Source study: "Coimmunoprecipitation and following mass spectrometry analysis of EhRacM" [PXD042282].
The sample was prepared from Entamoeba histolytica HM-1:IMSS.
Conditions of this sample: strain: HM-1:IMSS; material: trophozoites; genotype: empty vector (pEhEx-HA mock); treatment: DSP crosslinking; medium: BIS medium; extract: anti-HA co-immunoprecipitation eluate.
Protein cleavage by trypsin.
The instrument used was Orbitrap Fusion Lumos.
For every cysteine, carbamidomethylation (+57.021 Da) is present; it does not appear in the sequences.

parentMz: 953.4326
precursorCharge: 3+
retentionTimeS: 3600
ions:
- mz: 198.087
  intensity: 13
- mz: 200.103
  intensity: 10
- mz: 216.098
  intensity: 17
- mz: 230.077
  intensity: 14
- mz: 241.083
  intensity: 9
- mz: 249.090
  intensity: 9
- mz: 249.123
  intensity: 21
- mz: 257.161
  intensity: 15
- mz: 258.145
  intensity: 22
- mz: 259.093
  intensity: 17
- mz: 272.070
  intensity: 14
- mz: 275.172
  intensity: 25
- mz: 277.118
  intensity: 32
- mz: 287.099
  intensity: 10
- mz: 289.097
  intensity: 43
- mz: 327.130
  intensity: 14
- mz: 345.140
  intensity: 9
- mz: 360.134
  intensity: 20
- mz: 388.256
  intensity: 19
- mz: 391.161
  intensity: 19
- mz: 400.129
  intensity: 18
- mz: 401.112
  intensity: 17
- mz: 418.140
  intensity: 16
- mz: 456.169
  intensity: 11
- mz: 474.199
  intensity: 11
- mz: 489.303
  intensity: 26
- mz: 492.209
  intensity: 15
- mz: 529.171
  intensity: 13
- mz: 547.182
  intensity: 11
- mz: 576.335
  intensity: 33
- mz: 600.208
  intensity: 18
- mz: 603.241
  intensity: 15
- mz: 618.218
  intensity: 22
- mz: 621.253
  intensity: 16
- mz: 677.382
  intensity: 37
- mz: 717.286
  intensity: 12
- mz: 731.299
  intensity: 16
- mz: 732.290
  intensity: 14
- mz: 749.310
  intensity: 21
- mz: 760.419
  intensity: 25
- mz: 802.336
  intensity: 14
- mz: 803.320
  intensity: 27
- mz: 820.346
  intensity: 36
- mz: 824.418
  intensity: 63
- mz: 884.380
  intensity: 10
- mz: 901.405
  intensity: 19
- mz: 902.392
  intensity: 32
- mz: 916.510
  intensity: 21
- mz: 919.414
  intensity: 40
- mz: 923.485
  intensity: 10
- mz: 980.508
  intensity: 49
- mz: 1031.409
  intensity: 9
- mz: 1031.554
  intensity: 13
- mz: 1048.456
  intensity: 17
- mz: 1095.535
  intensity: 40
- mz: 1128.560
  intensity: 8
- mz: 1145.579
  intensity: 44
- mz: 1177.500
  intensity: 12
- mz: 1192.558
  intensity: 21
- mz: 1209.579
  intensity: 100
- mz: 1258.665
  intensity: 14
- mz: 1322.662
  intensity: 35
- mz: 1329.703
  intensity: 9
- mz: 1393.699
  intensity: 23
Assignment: FENTEQAVEECQAINDGVM(+15.99)TSTLQK (confidence 0.99)
Modifications: oxidation on M19; Theoretical neutral mass: 2857.2746 Da; Precursor error: +0.5 ppm; Matched intensity: 89%; Bonds covered: 21 of 24; Residues whose order the peaks leave open: F1-E2, C11-Q12, Q24-K25
Ions assigned: 275.172 y2 +QK, 388.256 y3 +L, 489.303 y4 +T, 576.335 y5 +S, 677.382 y6 +T, 824.418 y7 +M(+15.99), 923.485 y8 +V, 980.508 y9 +G, 1095.535 y10 +D, 1209.579 y11 +N, 1322.662 y12 +I, 1393.699 y13 +A, 277.118 b2 +FE, 391.161 b3 +N, 492.209 b4 +T, 621.253 b5 +E, 749.310 b6 +Q, 820.346 b7 +A, 919.414 b8 +V, 1048.456 b9 +E, 1177.500 b10 +E, 257.161 y2-H2O, 258.145 y2-NH3, 760.419 y7-CH4SO, 916.510 y9-CH4SO, 1145.579 y11-CH4SO, 1192.558 y11-NH3, 1258.665 y12-CH4SO, 1329.703 y13-CH4SO, 474.199 b4-H2O, 603.241 b5-H2O, 731.299 b6-H2O, 732.290 b6-NH3, 802.336 b7-H2O, 803.320 b7-NH3, 901.405 b8-H2O, 902.392 b8-NH3, 249.123 a2, 198.087 int. NT-H2O, 200.103 int. QA, 216.098 int. NT, 230.077 int. ND, 241.083 int. EE-H2O, 249.090 int. M(+15.99)T, 259.093 int. EE, 287.099 int. NDG, 289.097 int. CQ, 327.130 int. ENT-H2O, 345.140 int. ENT, 360.134 int. CQA, 400.129 int. ECQ-H2O, 418.140 int. ECQ, 547.182 int. EECQ